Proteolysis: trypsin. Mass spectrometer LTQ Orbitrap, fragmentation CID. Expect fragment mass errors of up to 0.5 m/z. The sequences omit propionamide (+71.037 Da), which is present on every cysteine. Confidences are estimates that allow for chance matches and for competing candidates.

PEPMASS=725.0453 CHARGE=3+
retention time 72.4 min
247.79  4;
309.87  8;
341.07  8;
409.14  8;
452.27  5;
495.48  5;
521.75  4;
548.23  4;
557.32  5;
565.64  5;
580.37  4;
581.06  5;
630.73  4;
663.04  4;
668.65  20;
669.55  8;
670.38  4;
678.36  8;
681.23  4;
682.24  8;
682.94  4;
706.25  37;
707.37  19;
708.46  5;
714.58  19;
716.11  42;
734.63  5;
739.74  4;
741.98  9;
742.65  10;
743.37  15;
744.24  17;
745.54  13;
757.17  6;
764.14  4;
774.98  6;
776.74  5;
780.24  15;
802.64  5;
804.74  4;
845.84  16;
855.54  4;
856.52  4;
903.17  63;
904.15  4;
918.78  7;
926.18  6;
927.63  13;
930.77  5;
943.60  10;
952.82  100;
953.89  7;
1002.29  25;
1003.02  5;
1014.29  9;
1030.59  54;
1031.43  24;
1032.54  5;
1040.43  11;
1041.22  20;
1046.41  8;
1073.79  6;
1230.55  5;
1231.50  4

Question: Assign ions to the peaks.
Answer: {"y7": 714.58, "y11^2": 580.37, "y12 +A": 1230.55, "y14^2 +TV": 716.11, "y15^2 +Q": 780.24, "y16^2 +M": 845.84, "y17^2 +D": 903.17, "y18^2 +V": 952.82, "y19^2 +V": 1002.29, "y19^3": 668.65, "y20^2 +G": 1030.59, "b7": 743.37, "b9 +TV": 943.60, "b20^2": 1014.29, "y12 isotope": 1231.50}

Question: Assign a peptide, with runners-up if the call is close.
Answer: IGVVDMQTVATQSEPAEAAKK (prob. 0.99)